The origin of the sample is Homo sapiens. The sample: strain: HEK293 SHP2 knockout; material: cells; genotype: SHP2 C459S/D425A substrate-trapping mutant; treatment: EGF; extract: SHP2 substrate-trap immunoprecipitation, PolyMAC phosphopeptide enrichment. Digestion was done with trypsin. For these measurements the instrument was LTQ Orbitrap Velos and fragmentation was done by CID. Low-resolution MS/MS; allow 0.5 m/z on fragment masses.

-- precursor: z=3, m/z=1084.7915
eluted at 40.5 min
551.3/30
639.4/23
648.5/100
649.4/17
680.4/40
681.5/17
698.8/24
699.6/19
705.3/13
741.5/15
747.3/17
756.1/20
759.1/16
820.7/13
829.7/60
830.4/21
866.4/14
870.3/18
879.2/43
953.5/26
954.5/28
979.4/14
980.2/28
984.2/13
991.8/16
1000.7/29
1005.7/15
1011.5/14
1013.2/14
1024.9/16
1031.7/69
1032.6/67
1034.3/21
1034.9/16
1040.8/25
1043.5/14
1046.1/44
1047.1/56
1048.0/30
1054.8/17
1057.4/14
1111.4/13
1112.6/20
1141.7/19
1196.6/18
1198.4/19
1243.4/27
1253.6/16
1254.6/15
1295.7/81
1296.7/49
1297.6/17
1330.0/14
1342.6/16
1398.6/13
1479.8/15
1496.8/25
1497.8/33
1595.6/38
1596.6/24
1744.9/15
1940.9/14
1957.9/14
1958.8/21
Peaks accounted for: y12^2+ 648.5, y12 1295.7, y15^2+ 829.7, y12 isotope 1296.7, y16^2+ 879.2, y5 680.4, b14 1595.6, b14-H3PO4 1497.8, y4 551.3, y17^2+ 1000.7, b9 954.5, y22^2+ 1243.4, y8 953.5, b13 1496.8, b14 isotope 1596.6, b6 639.4, b17 isotope 1958.8, y14^2+ 756.1, a11 or y19-H2O^2+ 1112.6, y11 1198.4, y5 isotope 681.5, b12 1253.6, b25-H2O^2+ 1342.6, b8-H3PO4 741.5, b12 isotope 1254.6, b17 1957.9, y18^2+ 1057.4, b17^2+ or b18-H3PO4^2+ 979.4, y7 866.4, b10 1011.5, y10 1111.4, b13-H3PO4 1398.6, y15-H2O^2+ 820.7
Shortlist:
* VS[Phospho]PSSTEADGELY[Phospho]VFNTPSGTSSVETQM[Oxidation]R: 0.35
* VS[Phospho]PSS[Phospho]TEADGELYVFNTPSGTSSVETQM[Oxidation]R: 0.15
* VS[Phospho]PS[Phospho]STEADGELYVFNTPSGTSSVETQM[Oxidation]R: 0.15
* VSPS[Phospho]STEADGELY[Phospho]VFNTPSGTSSVETQM[Oxidation]R: 0.10
Positional isomers that this scan does not fully resolve.